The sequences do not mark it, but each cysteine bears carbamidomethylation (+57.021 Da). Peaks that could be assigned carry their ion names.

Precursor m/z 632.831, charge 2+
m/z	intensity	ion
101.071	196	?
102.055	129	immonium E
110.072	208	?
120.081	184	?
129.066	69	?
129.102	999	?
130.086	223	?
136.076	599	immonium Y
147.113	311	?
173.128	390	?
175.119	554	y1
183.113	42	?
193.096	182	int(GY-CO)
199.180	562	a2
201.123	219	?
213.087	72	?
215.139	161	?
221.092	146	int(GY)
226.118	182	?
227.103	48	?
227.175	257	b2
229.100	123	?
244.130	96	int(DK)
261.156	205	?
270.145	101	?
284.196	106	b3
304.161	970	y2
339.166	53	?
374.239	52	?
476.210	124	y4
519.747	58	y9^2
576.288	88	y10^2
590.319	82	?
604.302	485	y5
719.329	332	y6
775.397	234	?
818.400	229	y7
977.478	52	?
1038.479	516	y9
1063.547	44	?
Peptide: LLGYVDKGDER (confidence 99%)
Formula: C55H89N15O19
Cleavages seen: 9 of 10
Order not fixed by the main ion series: G8-D9

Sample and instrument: In terms of species, the sample is from Arabidopsis thaliana. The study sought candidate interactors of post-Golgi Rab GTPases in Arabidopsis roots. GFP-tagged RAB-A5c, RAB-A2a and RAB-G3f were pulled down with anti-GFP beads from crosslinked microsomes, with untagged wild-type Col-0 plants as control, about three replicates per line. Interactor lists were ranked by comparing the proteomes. Experimental condition: strain: Col-0; material: roots; treatment: naphthyl acetic acid; dose: 5 µM; time: 3 days after treatment (17 days growth); medium: 0.3x Murashige and Skoog, 1% sucrose, liquid; extract: anti-GFP co-immunoprecipitation of crosslinked microsomes. Protease for the digest: trypsin. Data were collected on Q Exactive.